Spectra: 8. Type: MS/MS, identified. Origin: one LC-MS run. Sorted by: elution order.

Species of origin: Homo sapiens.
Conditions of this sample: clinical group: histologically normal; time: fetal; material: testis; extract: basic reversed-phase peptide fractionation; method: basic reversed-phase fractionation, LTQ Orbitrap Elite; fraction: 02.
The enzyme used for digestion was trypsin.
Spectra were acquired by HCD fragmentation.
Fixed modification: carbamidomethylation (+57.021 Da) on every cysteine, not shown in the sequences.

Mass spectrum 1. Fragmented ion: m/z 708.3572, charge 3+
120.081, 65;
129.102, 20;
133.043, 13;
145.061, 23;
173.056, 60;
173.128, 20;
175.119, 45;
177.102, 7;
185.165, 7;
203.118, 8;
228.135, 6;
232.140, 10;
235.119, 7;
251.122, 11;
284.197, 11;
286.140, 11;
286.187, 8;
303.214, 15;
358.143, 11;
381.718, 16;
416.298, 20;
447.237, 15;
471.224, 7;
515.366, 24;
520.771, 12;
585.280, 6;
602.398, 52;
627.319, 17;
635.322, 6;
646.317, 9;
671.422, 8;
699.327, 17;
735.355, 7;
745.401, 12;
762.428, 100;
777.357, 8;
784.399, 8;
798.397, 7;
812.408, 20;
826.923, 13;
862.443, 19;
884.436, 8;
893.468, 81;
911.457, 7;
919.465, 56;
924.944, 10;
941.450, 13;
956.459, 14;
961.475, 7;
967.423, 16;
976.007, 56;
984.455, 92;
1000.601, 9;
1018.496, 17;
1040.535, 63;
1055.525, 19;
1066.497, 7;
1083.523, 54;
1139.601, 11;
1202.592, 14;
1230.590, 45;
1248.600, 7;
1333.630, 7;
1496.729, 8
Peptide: [Carbamyl]-ELNARPMEVFMCSVLKR
Chance of being right: 99%
Elemental formula: C90H151N27O26S3 | Order taken from the database: P6-E8
Annotated peaks: 175.119 y1; 303.214 y2; 416.298 y3; 515.366 y4; 602.398 y5; 762.428 y6; 381.718 y6 2+; 893.468 y7; 447.237 y7 2+; 1040.535 y8; 520.771 y8 2+; 1139.601 y9; 1496.729 y12; 826.923 y13 2+; 862.443 y14 2+; 919.465 y15 2+; 976.007 y16 2+; 173.056 b1; 286.140 b2; 471.224 b4; 627.319 b5; 984.455 b8; 1083.523 b9; 1230.590 b10; 286.187 y2-NH3; 745.401 y6-NH3; 967.423 b8-NH3; 1066.497 b9-NH3; 145.061 a1; 956.459 a8; 1055.525 a9; 1202.592 a10; 228.135 int LN; 358.143 int PME; 120.081 imm F; 133.043 imm C(cam)

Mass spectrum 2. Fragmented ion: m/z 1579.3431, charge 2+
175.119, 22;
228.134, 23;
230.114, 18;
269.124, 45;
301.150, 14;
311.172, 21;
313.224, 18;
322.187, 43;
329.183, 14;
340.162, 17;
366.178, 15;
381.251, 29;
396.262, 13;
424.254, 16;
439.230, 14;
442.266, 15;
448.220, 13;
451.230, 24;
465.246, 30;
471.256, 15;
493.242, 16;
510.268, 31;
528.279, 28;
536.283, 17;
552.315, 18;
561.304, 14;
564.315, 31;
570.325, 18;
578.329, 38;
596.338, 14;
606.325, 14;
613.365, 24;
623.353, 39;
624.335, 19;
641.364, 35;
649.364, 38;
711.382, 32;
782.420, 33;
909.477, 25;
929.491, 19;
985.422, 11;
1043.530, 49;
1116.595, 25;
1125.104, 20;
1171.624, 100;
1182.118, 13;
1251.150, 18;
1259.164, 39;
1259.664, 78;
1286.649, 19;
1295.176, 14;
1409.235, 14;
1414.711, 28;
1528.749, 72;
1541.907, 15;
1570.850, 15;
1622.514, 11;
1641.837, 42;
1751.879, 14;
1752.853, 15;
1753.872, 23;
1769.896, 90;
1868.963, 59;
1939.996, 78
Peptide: LGGLTQAPGNPVLAVQINQDKNFAFLEFR
Chance of being right: 99%
Elemental formula: C144H225N39O41 | Order taken from the database: L1-G3, P8-G9, P11-L13
Annotated peaks: 175.119 y1; 322.187 y2; 451.230 y3; 564.315 y4; 711.382 y5; 782.420 y6; 929.491 y7; 1043.530 y8; 1171.624 y9; 1286.649 y10; 1414.711 y11; 1528.749 y12; 1641.837 y13; 1769.896 y14; 1868.963 y15; 1939.996 y16; 1125.104 y19 2+; 1182.118 y20 2+; 1259.164 y22 2+; 1409.235 y25 2+; 228.134 b3; 442.266 b5; 570.325 b6; 641.364 b7; 909.477 b10; 1751.879 y14-H2O; 1116.595 y19-NH3 2+; 424.254 b5-H2O; 552.315 b6-H2O; 623.353 b7-H2O; 624.335 b7-NH3; 613.365 a7; 230.114 int TQ; 269.124 int PGN; 301.150 int TQA; 311.172 int NPV; 329.183 int GGLT; 340.162 int APGN; 366.178 int PGNP; 381.251 int PVLA; 465.246 int PGNPV; 578.329 int PGNPVL; 1259.664 y22 2+ M+1

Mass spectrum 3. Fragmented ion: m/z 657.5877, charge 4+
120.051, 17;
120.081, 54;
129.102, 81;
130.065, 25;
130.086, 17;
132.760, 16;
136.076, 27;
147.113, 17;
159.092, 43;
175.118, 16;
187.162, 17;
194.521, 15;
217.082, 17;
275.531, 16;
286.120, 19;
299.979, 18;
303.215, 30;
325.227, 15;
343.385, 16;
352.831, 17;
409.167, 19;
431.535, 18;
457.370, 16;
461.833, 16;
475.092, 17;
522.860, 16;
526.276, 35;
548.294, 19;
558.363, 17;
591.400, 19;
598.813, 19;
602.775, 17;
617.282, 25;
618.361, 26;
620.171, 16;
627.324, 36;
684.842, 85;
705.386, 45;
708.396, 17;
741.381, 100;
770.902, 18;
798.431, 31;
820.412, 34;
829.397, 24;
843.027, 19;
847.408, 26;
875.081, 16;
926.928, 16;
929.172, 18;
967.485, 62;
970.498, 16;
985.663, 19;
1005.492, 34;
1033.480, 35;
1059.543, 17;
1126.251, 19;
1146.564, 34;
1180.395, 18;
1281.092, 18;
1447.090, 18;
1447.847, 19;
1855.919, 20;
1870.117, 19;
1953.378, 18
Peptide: [Carbamyl]-VFVHYTGWLLDGTKFDSSLDRK
Chance of being right: 99%
Elemental formula: C121H179N31O35 | Order taken from the database: V1-H4, Y5-G7, S18-D20
Annotated peaks: 147.113 y1; 303.215 y2; 618.361 y5; 705.386 y6; 820.412 y7; 967.485 y8; 548.294 y9 2+; 598.813 y10 2+; 627.324 y11 2+; 684.842 y12 2+; 741.381 y13 2+; 526.276 b4; 847.408 b7; 1033.480 b8; 1146.564 b9; 1005.492 b17 2+; 129.102 y1-H2O; 130.086 y1-NH3; 829.397 b7-H2O; 120.081 imm F; 136.076 imm Y; 159.092 imm W

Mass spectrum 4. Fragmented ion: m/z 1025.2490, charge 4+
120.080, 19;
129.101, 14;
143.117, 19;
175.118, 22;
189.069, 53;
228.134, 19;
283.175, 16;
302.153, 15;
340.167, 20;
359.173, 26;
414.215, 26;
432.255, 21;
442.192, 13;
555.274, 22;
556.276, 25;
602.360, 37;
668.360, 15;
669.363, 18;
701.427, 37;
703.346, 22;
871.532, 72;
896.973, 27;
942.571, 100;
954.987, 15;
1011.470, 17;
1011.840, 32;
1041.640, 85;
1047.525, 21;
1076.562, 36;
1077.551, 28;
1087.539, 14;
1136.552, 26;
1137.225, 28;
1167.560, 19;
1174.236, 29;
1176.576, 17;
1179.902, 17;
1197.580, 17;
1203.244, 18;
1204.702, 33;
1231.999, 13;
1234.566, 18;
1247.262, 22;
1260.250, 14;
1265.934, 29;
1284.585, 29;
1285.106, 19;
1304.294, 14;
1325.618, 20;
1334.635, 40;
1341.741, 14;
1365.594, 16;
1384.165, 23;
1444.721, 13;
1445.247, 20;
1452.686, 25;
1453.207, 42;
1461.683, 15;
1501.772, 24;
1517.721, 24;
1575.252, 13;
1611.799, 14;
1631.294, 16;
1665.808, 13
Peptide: MGIGMAEFLDKHVTSEQEWDKYCHYVAGLVGIGLSR at M+1
Chance of being right: 90%
Elemental formula: C182H278N48O54S3 | Order taken from the database: M1-G2, A6-E7, L9-K11, T14-E18, W19-D20, K21-Y22, G28-L29, G31-I32, G33-S35
Annotated peaks: 175.118 y1; 432.255 y4; 602.360 y6; 701.427 y7; 871.532 y9; 942.571 y10; 1041.640 y11; 1204.702 y12; 1341.741 y13; 1501.772 y14; 896.973 y16 2+; 1047.525 y18 2+; 1334.635 y23 2+; 1384.165 y24 2+; 1452.686 y25 2+; 1087.539 y28 3+; 1136.552 y29 3+; 1203.244 y31 3+; 1265.934 y33 3+; 189.069 b2; 302.153 b3; 359.173 b4; 1167.560 y20-NH3 2+; 1325.618 y23-H2O 2+; 228.134 int GIG; 120.080 imm F

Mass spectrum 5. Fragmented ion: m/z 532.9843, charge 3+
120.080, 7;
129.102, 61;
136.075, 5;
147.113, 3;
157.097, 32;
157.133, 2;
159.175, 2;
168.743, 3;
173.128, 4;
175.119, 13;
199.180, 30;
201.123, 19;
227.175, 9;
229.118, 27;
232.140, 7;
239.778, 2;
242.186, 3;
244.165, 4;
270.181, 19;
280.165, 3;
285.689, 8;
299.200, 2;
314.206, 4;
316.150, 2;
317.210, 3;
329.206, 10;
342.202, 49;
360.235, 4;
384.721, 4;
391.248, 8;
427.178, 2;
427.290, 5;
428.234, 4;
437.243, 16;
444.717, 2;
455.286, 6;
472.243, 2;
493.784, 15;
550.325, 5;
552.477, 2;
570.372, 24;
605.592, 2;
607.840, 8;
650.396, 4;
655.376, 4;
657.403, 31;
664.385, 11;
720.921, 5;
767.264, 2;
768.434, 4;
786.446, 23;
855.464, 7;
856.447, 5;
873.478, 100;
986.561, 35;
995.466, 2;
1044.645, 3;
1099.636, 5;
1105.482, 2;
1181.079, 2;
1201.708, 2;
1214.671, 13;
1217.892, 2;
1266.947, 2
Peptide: [Carbamyl]-IILDLISESPIKGR
Chance of being right: 99%
Elemental formula: C71H125N19O22 | Order taken from the database: P10-I11
Annotated peaks: 175.119 y1; 232.140 y2; 360.235 y3; 570.372 y5; 285.689 y5 2+; 657.403 y6; 329.206 y6 2+; 786.446 y7; 873.478 y8; 437.243 y8 2+; 986.561 y9; 493.784 y9 2+; 1099.636 y10; 550.325 y10 2+; 1214.671 y11; 607.840 y11 2+; 664.385 y12 2+; 720.921 y13 2+; 157.097 b1; 270.181 b2; 768.434 y7-H2O; 384.721 y7-H2O 2+; 855.464 y8-H2O; 856.447 y8-NH3; 428.234 y8-H2O 2+; 655.376 y12-H2O 2+; 129.102 a1; 242.186 a2; 173.128 int IS-CO; 199.180 int IL-CO; 201.123 int IS; 227.175 int IL; 229.118 int LD; 314.206 int LIS; 342.202 int ILD; 455.286 int ILDL

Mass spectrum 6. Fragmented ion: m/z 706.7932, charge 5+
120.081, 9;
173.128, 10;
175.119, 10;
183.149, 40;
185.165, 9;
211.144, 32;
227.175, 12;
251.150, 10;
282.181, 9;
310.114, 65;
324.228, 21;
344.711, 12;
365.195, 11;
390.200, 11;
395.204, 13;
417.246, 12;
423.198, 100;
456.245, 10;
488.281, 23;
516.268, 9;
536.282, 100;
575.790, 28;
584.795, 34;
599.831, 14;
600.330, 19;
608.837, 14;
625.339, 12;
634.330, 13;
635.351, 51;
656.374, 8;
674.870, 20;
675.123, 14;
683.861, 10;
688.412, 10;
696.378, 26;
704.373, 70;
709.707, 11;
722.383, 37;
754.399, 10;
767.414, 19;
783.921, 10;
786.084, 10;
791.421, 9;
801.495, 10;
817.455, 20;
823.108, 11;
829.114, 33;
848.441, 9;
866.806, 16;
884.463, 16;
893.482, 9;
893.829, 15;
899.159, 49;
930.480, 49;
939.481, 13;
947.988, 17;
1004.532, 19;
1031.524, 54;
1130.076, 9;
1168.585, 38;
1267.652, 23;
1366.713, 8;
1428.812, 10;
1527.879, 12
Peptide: [Carbamyl]-EHLLVSIPLLINHLQAESIVVHTYAAHALER
Chance of being right: 99%
Elemental formula: C160H257N45O45 | Order taken from the database: E1-H2, N12-H13, Q15-A16, S18-I19, L29-E30
Annotated peaks: 175.119 y1; 417.246 y3; 488.281 y4; 625.339 y5; 696.378 y6; 767.414 y7; 930.480 y8; 1031.524 y9; 516.268 y9 2+; 1168.585 y10; 584.795 y10 2+; 390.200 y10 3+; 1267.652 y11; 634.330 y11 2+; 1366.713 y12; 683.861 y12 2+; 456.245 y12 3+; 783.921 y14 2+; 848.441 y15 2+; 947.988 y17 2+; 1004.532 y18 2+; 1130.076 y20 2+; 791.421 y21 3+; 829.114 y22 3+; 866.806 y23 3+; 899.159 y24 3+; 310.114 b2; 423.198 b3; 536.282 b4; 635.351 b5; 722.383 b6; 575.790 y10-H2O 2+; 939.481 y17-NH3 2+; 704.373 b6-H2O; 817.455 b7-H2O; 395.204 a3; 183.149 int IP-CO; 211.144 int IP; 227.175 int LL; 251.150 int HL; 324.228 int IPL; 365.195 int INH; 688.412 int PLLINH

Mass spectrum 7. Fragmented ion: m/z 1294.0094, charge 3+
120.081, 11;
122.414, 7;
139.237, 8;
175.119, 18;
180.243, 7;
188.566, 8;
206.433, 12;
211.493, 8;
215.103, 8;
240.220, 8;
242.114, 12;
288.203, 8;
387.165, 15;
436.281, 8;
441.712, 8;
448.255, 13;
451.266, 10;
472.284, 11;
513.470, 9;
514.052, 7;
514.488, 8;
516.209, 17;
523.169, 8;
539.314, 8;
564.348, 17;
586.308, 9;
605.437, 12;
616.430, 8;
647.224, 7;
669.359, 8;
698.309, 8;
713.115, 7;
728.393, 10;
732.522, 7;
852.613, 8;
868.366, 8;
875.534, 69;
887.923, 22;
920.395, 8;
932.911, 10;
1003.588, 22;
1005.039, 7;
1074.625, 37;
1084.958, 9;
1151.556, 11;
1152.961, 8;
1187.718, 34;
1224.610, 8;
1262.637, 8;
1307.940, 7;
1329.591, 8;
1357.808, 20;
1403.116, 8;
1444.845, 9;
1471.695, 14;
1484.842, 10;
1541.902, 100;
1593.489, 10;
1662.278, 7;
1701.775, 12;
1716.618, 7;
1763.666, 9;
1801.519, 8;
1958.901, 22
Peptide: DVLKEEGVSFLINTFEGGGCGQPSGILAQPTLLYLR at M+1
Chance of being right: 90%
Elemental formula: C174H276N44O54S | Order taken from the database: D1-V2, L3-Q22, G25-I26, P30-L32
Annotated peaks: 175.119 y1; 288.203 y2; 451.266 y3; 564.348 y4; 875.534 y7; 1003.588 y8; 1074.625 y9; 1187.718 y10; 1357.808 y12; 1444.845 y13; 1541.902 y14; 215.103 b2; 242.114 int PSG; 539.314 int PSGILA; 120.081 imm F

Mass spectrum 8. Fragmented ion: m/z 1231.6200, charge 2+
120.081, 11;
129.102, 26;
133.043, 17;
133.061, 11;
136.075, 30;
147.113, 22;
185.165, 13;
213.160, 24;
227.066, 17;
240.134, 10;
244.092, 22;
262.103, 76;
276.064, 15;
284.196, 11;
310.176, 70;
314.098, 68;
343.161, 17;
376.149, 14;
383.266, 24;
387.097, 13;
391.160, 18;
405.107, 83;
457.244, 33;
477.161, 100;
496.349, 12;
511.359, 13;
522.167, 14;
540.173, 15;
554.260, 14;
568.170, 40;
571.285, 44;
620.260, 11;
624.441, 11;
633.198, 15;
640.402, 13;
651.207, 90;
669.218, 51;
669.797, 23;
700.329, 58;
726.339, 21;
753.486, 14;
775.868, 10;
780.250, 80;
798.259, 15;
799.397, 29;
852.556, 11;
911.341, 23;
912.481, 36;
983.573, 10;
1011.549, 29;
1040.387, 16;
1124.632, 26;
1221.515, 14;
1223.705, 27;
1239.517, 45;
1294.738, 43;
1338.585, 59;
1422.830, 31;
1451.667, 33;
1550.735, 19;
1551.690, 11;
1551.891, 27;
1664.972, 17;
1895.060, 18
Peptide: [Acetyl]-SDCYTELEKAVIVLVENFYK
Chance of being right: 90%
Elemental formula: C112H172N24O36S | Order taken from the database: S1-C3
Annotated peaks: 147.113 y1; 310.176 y2; 457.244 y3; 571.285 y4; 700.329 y5; 799.397 y6; 912.481 y7; 1011.549 y8; 1124.632 y9; 1223.705 y10; 1294.738 y11; 1422.830 y12; 1664.972 y14; 1895.060 y16; 405.107 b3; 568.170 b4; 669.218 b5; 798.259 b6; 911.341 b7; 1040.387 b8; 1239.517 b10; 620.260 b10 2+; 1338.585 b11; 669.797 b11 2+; 1451.667 b12; 726.339 b12 2+; 1550.735 b13; 775.868 b13 2+; 129.102 y1-H2O; 554.260 y4-NH3; 227.066 b2-H2O; 387.097 b3-H2O; 651.207 b5-H2O; 780.250 b6-H2O; 1221.515 b10-H2O; 540.173 a4; 185.165 int VI-CO; 213.160 int VI; 244.092 int EN; 276.064 int DC; 284.196 int AVI; 343.161 int VEN; 383.266 int AVIV; 391.160 int ENF; 120.081 imm F; 133.043 imm C(cam); 136.075 imm Y